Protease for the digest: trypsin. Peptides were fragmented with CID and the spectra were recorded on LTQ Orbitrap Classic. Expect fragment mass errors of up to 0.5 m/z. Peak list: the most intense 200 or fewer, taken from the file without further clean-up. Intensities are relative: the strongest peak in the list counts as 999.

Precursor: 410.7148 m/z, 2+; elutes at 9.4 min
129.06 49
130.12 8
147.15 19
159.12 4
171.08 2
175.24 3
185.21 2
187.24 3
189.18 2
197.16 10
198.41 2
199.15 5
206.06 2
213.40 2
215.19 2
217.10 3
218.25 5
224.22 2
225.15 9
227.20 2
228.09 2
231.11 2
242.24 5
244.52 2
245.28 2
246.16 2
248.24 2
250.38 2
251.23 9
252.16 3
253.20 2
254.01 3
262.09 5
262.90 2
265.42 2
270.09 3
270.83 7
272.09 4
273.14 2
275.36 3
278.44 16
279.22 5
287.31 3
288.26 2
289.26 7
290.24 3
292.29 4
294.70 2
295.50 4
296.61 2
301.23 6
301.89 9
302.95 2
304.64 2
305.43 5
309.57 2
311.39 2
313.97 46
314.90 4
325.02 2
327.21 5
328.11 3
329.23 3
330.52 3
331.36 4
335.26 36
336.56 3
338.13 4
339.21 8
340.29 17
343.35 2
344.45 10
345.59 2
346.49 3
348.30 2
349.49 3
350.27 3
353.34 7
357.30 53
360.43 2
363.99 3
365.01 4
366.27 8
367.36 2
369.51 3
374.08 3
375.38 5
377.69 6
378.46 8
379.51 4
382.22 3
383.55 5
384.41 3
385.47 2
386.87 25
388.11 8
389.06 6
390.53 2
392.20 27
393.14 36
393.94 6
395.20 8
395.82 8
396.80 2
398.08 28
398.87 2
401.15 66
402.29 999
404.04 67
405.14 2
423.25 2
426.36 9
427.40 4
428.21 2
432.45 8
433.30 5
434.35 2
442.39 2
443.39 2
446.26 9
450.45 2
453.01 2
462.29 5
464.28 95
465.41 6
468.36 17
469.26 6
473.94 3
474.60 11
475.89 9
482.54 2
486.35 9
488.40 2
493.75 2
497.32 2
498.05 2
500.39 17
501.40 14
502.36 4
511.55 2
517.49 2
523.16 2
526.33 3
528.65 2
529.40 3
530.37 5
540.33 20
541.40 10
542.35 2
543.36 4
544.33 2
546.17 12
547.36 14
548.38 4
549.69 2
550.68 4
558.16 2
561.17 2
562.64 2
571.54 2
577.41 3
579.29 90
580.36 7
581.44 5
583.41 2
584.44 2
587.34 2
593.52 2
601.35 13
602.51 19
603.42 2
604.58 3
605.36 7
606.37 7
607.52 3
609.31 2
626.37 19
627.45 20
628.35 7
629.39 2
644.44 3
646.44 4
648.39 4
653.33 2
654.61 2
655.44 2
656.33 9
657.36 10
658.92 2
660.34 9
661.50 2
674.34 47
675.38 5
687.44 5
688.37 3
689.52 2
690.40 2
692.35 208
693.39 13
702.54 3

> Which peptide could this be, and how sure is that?
KLDEGMK [firm, 99%]

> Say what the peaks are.
129.06: y1-H2O; 335.26: y3; 357.30: b3; 464.28: y4; 465.41: y4 isotope; 579.29: y5; 580.36: y5 isotope; 692.35: y6; 693.39: y6 isotope

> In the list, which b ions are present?
b3.

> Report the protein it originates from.
DUF4494 domain-containing protein (K0H07_12620, A0AAW4Z5G6), residues 114 to 120; number of other genes with the same peptide: 14.

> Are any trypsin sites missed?
Cleavage did not occur after K1; the total is 1.

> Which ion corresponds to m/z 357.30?
Assignment for m/z 357.30: b3, i.e. the first 3 residues (KLD), charge 1+.